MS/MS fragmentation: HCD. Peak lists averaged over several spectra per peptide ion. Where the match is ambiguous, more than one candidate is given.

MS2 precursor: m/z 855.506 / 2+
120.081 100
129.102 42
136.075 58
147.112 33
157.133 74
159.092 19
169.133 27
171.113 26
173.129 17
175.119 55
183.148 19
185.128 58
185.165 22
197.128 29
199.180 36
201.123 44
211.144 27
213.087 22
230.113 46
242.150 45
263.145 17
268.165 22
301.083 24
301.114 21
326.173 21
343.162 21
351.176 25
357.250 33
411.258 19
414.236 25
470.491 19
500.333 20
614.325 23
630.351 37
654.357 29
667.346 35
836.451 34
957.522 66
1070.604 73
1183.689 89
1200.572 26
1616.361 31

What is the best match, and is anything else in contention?
AITQLILN[Deamidated]LVEGSPIK (0.99)

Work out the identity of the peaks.
y1-H2O+ 129.102, y1+ 147.112, a2+ 157.133, b2+ 185.128, b3-H2O+ 268.165, y3+ 357.250, b4+ 414.236, y6+ 630.351, y9+ 957.522, y10+ 1070.604, y11+ 1183.689

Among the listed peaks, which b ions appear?
b2 and b4.